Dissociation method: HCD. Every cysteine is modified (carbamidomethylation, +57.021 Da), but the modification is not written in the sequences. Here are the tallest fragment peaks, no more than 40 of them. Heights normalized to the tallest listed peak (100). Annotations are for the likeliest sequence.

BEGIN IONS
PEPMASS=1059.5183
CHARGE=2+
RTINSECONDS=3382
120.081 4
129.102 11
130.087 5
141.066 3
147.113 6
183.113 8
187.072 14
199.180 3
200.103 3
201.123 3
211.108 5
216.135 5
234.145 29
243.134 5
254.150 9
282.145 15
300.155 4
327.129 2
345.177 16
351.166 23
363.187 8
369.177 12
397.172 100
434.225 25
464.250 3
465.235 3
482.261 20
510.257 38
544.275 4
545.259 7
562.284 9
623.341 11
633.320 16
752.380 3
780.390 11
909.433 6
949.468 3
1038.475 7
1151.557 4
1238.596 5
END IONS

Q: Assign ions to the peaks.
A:
147.11 → y(1)
234.15 → y(2)
363.19 → y(3)
434.23 → y(4)
562.28 → y(5)
633.32 → y(6)
780.39 → y(7)
909.43 → y(8)
1038.48 → y(9)
1151.56 → y(10)
1238.60 → y(11)
211.11 → b(2)
282.15 → b(3)
397.17 → b(4)
510.26 → b(5)
623.34 → b(6)
752.38 → b(7)
129.10 → y(1)-H2O
130.09 → y(1)-NH3
216.14 → y(2)-H2O
345.18 → y(3)-H2O
544.28 → y(5)-H2O
545.26 → y(5)-NH3
949.47 → b(9)-H2O
183.11 → a(2)
254.15 → a(3)
369.18 → a(4)
482.26 → a(5)
187.07 → internal-AD
200.10 → internal-AQ
201.12 → internal-SL
243.13 → internal-LE
300.16 → internal-ADL
120.08 → F immonium

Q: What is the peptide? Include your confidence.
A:
* [-17.0265]-QVADLLEQSLEEFAQAESK [confident, 99%]

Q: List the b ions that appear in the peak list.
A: b2, b3, b4, b5, b6 and b7.

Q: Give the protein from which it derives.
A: 2-aminomuconic semialdehyde dehydrogenase (ALDH8A1, Q9H2A2), residues 75 to 93.

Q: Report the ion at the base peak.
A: The annotation at m/z 397.172 is b(4), which stands for the first 4 residues (QVAD), charge 1+.

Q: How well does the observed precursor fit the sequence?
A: Theory gives m/z 1059.5155; the error is then +2.6 ppm.